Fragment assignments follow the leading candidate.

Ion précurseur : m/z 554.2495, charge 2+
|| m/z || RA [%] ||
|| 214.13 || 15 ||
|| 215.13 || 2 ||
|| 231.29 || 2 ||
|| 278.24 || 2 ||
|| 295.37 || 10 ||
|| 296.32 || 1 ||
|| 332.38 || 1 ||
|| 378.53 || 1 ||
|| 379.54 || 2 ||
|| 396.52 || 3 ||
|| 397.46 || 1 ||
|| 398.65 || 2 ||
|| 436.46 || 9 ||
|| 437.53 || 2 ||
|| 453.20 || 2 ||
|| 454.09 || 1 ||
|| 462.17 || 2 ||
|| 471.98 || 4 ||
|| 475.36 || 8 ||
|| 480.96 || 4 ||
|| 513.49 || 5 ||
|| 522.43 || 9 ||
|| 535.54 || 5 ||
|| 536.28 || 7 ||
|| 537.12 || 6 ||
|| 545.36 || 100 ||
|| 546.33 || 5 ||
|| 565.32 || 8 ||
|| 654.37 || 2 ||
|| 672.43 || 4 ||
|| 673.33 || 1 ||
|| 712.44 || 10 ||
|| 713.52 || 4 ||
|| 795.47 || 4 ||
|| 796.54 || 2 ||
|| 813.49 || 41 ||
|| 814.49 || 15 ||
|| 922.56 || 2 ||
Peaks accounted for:
- y4, 436.46
- y5 +E, 565.32
- y6 +F, 712.44
- y7 +T, 813.49
- y8^2 +M(ox), 480.96
- b2 +FM(ox), 295.37
- b3 +T, 396.52
- b5 +FE, 672.43
- y7-H2O, 795.47
- y8-H2O^2, 471.98
- b5-H2O, 654.37
- prec-H2O^2, 545.36
- y4+i, 437.53
- b5+i, 673.33
- y6+i, 713.52
- y7+i, 814.49
Candidate: FM(ox)TFEGGFR
Conf.: 0.99
PTMs: oxidation on M2; Elemental formula: C51H70N12O14S; Mass error: -1.0 ppm; Intensity explained: 73%; Protein's organism: Synechocystis sp.

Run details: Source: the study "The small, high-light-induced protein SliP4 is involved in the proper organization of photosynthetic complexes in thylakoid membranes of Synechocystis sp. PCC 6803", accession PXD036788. Taxon: Synechocystis sp. PCC 6803. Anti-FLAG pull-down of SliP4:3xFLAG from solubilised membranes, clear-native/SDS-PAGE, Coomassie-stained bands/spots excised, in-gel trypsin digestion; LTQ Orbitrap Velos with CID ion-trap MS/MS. Proteolysis: trypsin. Tandem mass spectra were obtained on LTQ Orbitrap Velos. MS2 resolution: low (0.5 m/z tolerance).